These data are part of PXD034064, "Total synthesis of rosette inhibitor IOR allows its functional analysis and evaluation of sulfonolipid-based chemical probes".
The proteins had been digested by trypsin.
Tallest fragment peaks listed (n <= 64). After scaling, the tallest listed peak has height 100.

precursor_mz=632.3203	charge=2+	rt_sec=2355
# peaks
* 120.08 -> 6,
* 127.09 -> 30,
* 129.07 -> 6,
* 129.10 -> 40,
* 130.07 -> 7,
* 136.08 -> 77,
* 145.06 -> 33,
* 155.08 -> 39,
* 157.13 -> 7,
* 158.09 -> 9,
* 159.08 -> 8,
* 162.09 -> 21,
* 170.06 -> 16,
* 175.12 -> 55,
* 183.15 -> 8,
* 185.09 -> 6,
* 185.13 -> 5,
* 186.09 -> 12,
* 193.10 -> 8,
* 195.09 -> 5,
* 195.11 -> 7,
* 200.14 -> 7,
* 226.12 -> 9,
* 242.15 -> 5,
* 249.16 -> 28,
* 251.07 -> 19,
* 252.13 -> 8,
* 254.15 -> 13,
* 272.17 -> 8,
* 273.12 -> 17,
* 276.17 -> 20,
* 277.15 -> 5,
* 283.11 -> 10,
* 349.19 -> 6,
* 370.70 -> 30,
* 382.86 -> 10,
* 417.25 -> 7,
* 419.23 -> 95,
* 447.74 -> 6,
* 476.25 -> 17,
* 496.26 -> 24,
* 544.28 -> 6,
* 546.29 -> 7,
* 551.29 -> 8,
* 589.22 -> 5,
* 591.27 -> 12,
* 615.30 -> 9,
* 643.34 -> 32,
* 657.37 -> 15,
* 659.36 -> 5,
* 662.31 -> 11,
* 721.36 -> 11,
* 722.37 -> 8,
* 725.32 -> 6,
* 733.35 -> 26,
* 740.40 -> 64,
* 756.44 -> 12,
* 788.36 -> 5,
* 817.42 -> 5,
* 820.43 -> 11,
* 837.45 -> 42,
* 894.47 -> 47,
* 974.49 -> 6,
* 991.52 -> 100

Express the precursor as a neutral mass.
It is 1262.626 Da, since (m/z − 1.00728) × 2 gives that value.

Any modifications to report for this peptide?
Modifications to report: none.

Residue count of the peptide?
Residue count: 12.

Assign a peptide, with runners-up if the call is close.
SGQPGPPPELER (prob. 99%)

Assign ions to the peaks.
int. PG-CO 127.09, b2 145.06, int. PG 155.08, y1-NH3 158.09, y1 175.12, int. GQ 186.09, int. PP 195.11, int. QP 226.12, int. PGP 252.13, b3 273.12, int. PGPP 349.19, y6++ 370.70, y3 417.25, y7++ 419.23, y8++ 447.74, y9++ 496.26, y4 546.29, y10-H2O++ 551.29, y5 643.34, y6 740.40, y7 837.45, y8 894.47, y9-NH3 974.49, y9 991.52